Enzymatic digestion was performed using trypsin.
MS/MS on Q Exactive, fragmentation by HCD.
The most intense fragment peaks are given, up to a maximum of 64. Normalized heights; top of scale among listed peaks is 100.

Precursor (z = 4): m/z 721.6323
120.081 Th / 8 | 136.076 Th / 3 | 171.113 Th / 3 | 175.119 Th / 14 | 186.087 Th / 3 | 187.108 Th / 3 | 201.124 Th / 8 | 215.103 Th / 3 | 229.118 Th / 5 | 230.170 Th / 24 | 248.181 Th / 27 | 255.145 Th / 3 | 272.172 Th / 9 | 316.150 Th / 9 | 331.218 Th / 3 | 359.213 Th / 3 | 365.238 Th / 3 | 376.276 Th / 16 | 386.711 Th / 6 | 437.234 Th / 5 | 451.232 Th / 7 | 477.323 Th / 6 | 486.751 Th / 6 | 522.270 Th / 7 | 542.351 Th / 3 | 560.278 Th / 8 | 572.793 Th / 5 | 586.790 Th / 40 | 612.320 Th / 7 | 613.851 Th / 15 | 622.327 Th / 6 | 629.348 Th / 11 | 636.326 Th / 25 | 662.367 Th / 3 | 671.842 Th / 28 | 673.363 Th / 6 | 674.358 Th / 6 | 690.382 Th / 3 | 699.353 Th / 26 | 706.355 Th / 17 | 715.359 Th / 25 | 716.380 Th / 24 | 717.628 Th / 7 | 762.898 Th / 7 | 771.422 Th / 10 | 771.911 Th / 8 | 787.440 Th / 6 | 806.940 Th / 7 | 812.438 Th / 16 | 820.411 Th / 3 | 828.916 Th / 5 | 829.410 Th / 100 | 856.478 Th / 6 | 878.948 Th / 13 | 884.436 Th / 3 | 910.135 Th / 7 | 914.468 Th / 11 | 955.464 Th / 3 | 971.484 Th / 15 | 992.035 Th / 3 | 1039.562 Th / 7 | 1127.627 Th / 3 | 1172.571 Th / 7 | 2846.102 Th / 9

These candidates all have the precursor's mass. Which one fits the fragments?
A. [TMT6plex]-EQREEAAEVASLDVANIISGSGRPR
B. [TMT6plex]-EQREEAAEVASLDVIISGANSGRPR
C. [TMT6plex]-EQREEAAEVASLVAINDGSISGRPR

A - [TMT6plex]-EQREEAAEVASLDVANIISGSGRPR. How many b and y ions match? 24 for A, 21 for B and 17 for C.

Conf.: 99%
Peak identities:
mz,ion
175.12,y1
272.17,y2
629.35,y6
716.38,y7
1127.63,y11
613.85,y12++
771.42,y15++
806.94,y16++
856.48,y17++
992.04,y20++
359.21,b1
386.71,b4++
451.23,b5++
486.75,b6++
522.27,b7++
1172.57,b8
586.79,b8++
636.33,b9++
671.84,b10++
715.36,b11++
829.41,b13++
878.95,b14++
914.47,b15++
971.48,b16++
255.15,y2-NH3
612.32,y6-NH3
699.35,y7-NH3
812.44,y8-NH3
1039.56,y10-NH3
884.44,b5-NH3
955.46,b6-NH3
706.36,b11-H2O++
762.90,b12-H2O++
820.41,b13-H2O++
331.22,a1
171.11,int VA
186.09,int AN
187.11,int DV-CO
201.12,int SL
215.10,int DV
229.12,int EV
316.15,int SLD
230.17,whole tag